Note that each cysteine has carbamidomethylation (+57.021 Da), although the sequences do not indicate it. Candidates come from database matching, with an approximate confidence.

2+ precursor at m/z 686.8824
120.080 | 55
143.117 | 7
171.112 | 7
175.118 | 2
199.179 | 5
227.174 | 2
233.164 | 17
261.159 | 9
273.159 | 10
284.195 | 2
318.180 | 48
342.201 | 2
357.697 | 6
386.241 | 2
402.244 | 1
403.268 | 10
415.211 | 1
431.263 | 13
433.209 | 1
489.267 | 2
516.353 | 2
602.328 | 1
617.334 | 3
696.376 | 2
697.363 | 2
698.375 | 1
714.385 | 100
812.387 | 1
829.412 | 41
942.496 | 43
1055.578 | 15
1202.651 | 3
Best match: GLFIIDPSQNLR, probability 99%
PTMs: none | Calculated monoisotopic mass: 1371.7510 Da | Cleavages seen: 8 of 11 | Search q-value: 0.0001 | Organism: Caenorhabditis elegans | Precursor neutral mass: 1371.750 Da
Ions assigned:
120.08,F immonium
143.12,a2
171.11,b2
175.12,y1
199.18,int II-CO
227.17,int II
233.16,int LF-CO
261.16,int LF
318.18,b3
342.20,int IID
357.70,y6++
402.24,y3
403.27,a4
415.21,y7++
431.26,b4
489.27,int FIID
617.33,y5
696.38,y6-H2O
697.36,y6-NH3
714.39,y6
812.39,y7-NH3
829.41,y7
942.50,y8
1055.58,y9
1202.65,y10

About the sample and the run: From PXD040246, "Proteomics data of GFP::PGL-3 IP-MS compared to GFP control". In terms of species, the sample is from Caenorhabditis elegans. Proteins were digested with trypsin. Spectra were acquired by HCD fragmentation; the instrument was Orbitrap Exploris 480.